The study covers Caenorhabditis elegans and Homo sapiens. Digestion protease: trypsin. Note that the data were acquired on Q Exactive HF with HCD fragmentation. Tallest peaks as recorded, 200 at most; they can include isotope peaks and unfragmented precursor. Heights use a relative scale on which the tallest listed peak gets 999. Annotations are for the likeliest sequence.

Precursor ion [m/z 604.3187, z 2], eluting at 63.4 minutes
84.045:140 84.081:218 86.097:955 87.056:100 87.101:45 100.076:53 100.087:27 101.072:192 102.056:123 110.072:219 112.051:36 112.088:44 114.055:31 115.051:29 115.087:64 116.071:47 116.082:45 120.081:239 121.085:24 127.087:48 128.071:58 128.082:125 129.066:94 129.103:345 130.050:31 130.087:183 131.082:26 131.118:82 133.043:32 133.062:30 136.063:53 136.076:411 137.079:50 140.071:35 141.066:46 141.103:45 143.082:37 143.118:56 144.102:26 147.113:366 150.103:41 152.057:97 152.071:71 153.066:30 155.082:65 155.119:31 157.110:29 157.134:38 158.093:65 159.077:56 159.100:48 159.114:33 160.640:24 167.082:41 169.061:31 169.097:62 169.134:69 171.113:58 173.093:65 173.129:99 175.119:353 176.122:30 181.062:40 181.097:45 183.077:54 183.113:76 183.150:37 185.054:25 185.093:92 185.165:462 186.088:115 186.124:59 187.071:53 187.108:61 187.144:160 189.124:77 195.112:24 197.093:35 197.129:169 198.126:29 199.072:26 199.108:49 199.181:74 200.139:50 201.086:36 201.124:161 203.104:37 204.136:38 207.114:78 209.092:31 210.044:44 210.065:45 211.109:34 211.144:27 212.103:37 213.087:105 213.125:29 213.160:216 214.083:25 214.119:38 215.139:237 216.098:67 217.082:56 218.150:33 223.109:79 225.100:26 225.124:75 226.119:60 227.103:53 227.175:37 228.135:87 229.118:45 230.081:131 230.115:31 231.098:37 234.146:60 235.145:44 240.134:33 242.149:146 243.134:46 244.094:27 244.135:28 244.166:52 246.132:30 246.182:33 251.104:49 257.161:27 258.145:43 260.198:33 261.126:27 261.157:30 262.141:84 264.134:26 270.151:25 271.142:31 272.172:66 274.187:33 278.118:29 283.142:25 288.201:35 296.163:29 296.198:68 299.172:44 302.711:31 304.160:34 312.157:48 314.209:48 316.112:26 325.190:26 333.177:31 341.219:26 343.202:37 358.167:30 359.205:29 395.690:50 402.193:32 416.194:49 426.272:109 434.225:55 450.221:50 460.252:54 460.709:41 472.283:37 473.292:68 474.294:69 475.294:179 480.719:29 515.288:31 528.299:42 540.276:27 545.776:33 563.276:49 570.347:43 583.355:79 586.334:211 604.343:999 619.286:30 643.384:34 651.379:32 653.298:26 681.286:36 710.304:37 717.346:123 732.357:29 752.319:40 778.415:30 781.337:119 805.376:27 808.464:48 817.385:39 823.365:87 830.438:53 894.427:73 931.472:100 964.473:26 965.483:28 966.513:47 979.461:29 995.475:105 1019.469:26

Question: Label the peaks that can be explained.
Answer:
147.113: y1
262.141: y2
333.177: y3
434.225: y4
563.276: y5
710.304: y6
781.337: y7
894.427: y8
995.475: y9
213.160: b2
314.209: b3
129.103: y1-H2O
130.087: y1-NH3
717.346: y7-CH4SO
931.472: y9-CH4SO
545.776: y10-H2O++
296.198: b3-H2O
185.165: a2
84.045: E-H2O immonium
84.081: K-NH3 immonium
86.097: L/I immonium
102.056: E immonium
87.101: L/I immonium M+1

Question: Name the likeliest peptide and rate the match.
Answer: VLTLAM(ox)ETADK (0.99)

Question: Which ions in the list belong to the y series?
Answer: y1, y2, y3, y4, y5, y6, y7, y8 and y9.

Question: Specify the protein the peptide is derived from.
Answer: Phosphoglucomutase-2 (pgm-2, O45934, Caenorhabditis elegans), residues 289 to 299.

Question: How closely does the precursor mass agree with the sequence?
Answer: Since the calculated m/z is 604.3156, the error works out to +5.2 ppm.